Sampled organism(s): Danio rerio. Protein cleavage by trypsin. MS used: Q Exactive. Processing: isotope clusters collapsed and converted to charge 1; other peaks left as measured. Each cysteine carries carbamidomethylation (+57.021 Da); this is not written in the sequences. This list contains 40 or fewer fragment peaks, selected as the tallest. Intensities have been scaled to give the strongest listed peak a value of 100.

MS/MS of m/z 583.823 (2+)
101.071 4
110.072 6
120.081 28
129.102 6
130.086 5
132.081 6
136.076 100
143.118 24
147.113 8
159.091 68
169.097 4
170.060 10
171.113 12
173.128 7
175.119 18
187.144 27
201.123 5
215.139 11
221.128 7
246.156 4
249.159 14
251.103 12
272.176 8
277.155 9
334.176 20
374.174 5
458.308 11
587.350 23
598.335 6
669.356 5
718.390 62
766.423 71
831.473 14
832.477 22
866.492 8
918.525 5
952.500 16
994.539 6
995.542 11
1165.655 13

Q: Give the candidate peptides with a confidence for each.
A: TLWPALYFR
Conf.: confident

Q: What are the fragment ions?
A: 120.081 Imm-F; 136.076 Imm-Y; 159.091 Imm-W; 169.097 internal-PA; 175.119 y1; 187.144 a2; 215.139 b2; 249.159 internal-LY-CO; 277.155 internal-LY; 598.335 y4; 766.423 y6; 952.500 y7

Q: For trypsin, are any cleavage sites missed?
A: The peptide contains none.